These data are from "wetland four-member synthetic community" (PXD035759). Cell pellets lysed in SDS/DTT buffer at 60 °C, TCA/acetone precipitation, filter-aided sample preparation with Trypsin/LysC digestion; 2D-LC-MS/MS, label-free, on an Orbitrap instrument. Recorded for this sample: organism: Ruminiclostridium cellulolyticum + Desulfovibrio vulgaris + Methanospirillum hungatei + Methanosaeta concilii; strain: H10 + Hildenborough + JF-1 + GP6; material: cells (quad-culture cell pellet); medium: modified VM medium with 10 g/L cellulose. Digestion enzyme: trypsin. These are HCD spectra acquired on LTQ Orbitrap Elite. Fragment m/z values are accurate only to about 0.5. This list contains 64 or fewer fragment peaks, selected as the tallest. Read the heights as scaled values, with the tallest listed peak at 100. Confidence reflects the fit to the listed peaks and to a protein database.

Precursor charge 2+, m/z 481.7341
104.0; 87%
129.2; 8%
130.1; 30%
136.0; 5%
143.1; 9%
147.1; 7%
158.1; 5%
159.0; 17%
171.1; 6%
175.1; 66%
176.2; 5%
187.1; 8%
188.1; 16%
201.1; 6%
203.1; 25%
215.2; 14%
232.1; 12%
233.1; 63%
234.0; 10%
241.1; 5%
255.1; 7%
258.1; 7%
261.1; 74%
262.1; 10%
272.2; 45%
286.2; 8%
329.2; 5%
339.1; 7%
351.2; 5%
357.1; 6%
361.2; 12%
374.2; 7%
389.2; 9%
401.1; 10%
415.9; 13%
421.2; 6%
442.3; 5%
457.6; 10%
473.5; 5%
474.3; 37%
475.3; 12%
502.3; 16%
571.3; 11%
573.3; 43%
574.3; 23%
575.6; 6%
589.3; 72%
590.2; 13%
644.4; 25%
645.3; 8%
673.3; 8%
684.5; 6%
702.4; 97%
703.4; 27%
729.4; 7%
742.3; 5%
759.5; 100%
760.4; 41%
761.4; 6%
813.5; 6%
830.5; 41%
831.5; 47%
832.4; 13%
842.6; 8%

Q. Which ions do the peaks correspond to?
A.
m/z 175.1: y1
m/z 272.2: y2
m/z 502.3: y4
m/z 589.3: y5
m/z 702.4: y6
m/z 831.5: y7
m/z 261.1: b2
m/z 374.2: b3
m/z 158.1: y1-17
m/z 255.1: y2-17
m/z 571.3: y5-18
m/z 286.2: y5-18^2
m/z 684.5: y6-18
m/z 813.5: y7-18
m/z 357.1: b3-17
m/z 673.3: b6-18
m/z 233.1: a2
m/z 590.2: y5 M+1
m/z 703.4: y6 M+1
m/z 832.4: y7 M+1

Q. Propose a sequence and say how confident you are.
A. MELSTEPR
Match probability: 0.99

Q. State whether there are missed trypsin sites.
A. No, none.